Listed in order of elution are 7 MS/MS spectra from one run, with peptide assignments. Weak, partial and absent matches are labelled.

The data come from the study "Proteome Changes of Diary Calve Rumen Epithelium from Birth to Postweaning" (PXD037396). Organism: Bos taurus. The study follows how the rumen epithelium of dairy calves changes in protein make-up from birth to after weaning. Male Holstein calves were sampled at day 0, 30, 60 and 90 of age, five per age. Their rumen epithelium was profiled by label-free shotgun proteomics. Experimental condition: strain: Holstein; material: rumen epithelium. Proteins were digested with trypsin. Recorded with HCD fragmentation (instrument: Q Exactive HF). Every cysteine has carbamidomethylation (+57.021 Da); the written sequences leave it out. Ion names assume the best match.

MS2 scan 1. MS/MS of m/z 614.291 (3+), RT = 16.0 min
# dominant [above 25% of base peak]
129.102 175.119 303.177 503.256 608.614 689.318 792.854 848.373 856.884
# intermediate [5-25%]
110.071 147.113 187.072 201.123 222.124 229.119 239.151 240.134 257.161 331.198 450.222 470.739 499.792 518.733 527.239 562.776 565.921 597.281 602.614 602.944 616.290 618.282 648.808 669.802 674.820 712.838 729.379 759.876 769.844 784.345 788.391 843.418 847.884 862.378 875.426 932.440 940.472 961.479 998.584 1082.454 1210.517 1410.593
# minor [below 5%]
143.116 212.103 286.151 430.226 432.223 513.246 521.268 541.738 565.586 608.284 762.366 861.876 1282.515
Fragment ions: no ion series assigned
Likeliest peptide: no reliable match

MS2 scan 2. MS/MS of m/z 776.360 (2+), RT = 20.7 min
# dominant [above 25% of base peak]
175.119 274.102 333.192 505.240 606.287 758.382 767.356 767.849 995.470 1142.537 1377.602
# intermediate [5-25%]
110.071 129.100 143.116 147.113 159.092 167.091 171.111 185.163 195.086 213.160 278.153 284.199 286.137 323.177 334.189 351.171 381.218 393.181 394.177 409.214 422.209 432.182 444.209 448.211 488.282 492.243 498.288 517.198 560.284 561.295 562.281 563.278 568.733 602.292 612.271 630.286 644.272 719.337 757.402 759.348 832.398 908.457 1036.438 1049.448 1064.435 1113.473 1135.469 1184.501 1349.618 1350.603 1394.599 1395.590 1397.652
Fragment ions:
ion	m/z
Imm-H	110.071
a2	129.100
y1	175.119
b4	351.171
b5	422.209
y4	488.282
b7	644.272
prec-H2O(2+)	767.356
prec-NH3(2+)	767.849
y8	908.457
a11	1036.438
b11	1064.435
y10-NH3	1113.473
b12	1135.469
y11-NH3	1184.501
b14	1377.602
Likeliest peptide: VGGHAAEYGAEALER + a sodium ion in place of a proton (+21.982 Da) (site open) (40%)

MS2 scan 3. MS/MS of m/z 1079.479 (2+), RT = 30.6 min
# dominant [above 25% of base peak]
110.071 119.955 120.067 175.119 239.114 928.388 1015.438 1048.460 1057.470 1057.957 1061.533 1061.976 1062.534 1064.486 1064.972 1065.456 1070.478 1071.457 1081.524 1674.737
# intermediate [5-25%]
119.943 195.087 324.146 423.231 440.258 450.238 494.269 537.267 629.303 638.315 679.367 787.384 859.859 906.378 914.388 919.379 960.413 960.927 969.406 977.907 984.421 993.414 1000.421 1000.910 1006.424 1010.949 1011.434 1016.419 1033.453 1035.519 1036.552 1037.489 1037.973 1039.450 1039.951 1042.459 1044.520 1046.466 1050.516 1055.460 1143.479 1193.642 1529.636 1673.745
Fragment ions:
ion	m/z
Imm-H	110.071
b2	239.114
y4-NH3	423.231
y4	440.258
b6	629.303
b8	787.384
b17(2+)	859.859
b18-H2O(2+)	919.379
b18(2+)	928.388
y19(2+)	960.413
y9	969.406
b19(2+)	977.907
b20(2+)	1006.424
y20(2+)	1010.949
prec-H2O(2+)	1070.478
y11	1143.479
y15	1529.636
Likeliest peptide: HTFSGVASVESSSGEAFHVGK plus a calcium ion in place of two protons (+37.947 Da), site not determined (90%)

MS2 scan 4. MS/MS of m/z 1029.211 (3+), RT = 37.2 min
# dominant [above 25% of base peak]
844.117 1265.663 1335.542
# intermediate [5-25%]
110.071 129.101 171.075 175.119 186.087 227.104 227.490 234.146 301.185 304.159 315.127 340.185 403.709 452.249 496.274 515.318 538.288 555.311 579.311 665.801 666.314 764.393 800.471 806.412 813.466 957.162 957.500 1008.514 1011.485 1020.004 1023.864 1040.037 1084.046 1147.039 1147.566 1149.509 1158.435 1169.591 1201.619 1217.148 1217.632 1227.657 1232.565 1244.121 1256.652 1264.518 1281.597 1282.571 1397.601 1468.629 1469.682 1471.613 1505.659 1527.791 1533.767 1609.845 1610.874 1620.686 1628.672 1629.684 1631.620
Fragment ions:
ion	m/z
y1-H2O	129.101
y2	234.146
internal PEL	340.185
internal PPGLS	452.249
y5	515.318
b5-NH3	538.288
b5	555.311
y21(2+)	1040.037
y25(2+)	1217.148
y12	1227.657
y26-H2O(2+)	1256.652
y26(2+)	1265.663
y16	1609.845
Likeliest peptide: SKPELPPGLSPEATAPITASRPEGGEPALSK with an M+1 precursor (60%)

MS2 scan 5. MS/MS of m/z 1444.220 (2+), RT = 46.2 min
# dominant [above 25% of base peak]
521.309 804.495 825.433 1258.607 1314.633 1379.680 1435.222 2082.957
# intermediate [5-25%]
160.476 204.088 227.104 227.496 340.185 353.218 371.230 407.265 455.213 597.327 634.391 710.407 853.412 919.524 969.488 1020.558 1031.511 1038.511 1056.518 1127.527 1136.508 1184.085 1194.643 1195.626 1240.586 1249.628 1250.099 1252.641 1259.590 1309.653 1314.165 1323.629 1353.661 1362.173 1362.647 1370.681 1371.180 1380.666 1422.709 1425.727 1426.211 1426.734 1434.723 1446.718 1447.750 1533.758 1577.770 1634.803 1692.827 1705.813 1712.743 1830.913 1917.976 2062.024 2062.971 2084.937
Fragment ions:
ion	m/z
internal EP	227.104
internal IEP	340.185
b3-H2O	353.218
b3	371.230
y3	407.265
internal PELD	455.213
y4	521.309
b5	597.327
y5	634.391
b6	710.407
y7	804.495
b7	825.433
y8	919.524
b9	969.488
y9	1020.558
y20(2+)	1031.511
b10-H2O	1038.511
b10	1056.518
y11	1194.643
b24(2+)	1240.586
y24-H2O(2+)	1249.628
y24-NH3(2+)	1250.099
b12	1252.641
y24(2+)	1258.607
y12	1309.653
y25-NH3(2+)	1314.633
b26-NH3(2+)	1362.173
b26(2+)	1370.681
y26-NH3(2+)	1371.180
y26(2+)	1379.680
b14-H2O	1422.709
prec-H2O(2+)	1434.723
prec-NH3(2+)	1435.222
y13	1446.718
y14	1533.758
b15	1577.770
y15	1634.803
b16	1692.827
y17	1830.913
y18	1917.976
y20	2062.024
b20	2082.957
Likeliest peptide: KIEPELDGSSPVTSHDSSTN[+0.9840]GLINFIK with an M+1 precursor (90%)
PTMs: deamidation on N20; Elemental formula: C125H200N32O46

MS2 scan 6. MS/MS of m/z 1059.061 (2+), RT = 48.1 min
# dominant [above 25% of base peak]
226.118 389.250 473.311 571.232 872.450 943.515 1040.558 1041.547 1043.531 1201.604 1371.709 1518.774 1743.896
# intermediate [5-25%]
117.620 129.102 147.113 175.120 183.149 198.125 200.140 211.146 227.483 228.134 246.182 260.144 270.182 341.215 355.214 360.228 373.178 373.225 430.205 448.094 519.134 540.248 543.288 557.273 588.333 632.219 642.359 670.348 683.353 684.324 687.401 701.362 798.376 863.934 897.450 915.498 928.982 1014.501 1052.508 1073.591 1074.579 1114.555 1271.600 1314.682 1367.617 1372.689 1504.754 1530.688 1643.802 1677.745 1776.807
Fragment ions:
ion	m/z
y1-H2O	129.102
y1	147.113
internal PQ-CO	198.125
internal IN-CO	200.140
internal PQ	226.118
internal IN	228.134
y2	246.182
b2	260.144
b3-H2O	355.214
y3	360.228
b3	373.225
internal PQFG	430.205
y4	473.311
internal PQFGI	543.288
internal PGSDVD	571.232
y5	588.333
y6	687.401
y17-NH3(2+)	863.934
y17(2+)	872.450
b8	915.498
y18(2+)	928.982
y10	1043.531
b10	1073.591
y11	1114.555
y12	1201.604
b13	1314.682
y14	1371.709
y15	1518.774
b16	1643.802
y17	1743.896
Likeliest peptide: MKLPQFGISAPGSDVDINVK with an M+1 precursor (99%)
PTMs: none; Elemental formula: C94H154N24O29S

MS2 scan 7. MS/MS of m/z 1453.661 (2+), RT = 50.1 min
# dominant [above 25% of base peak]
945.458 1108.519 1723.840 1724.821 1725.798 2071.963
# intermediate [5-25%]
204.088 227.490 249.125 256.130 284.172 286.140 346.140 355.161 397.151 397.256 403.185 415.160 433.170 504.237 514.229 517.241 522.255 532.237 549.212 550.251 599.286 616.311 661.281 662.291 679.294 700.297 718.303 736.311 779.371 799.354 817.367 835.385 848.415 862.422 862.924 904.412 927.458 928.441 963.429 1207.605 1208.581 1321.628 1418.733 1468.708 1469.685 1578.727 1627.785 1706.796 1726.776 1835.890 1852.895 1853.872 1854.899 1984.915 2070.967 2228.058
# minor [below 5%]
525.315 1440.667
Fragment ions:
ion	m/z
a2	249.125
internal PGT	256.130
y2	284.172
internal VEG	286.140
b3-H2O	346.140
y3	397.256
internal SSVE	403.185
b4-H2O	433.170
internal PGTFN	517.241
a5	522.255
y4	525.315
b5-H2O	532.237
internal PCYQ	549.212
b5	550.251
internal PGTFNV	616.311
b6-H2O	661.281
b6	679.294
b7-H2O	718.303
b7	736.311
internal PCYQLH	799.354
b8-H2O	817.367
b8	835.385
y6	848.415
y14(2+)	862.422
y14(2+)+i	862.924
b9-H2O	904.412
y7-NH3	928.441
y7	945.458
y8	1108.519
y9	1207.605
y10	1321.628
y11	1468.708
y14-NH3	1706.796
y14	1723.840
y15	1852.895
y17	2070.967
y17+i	2071.963
Likeliest peptide: EFSSVEGVSMEPGTFNVYPCYQLHK with an M+1 precursor (99%)
PTMs: only the fixed ones; Elemental formula: C130H189N31O41S2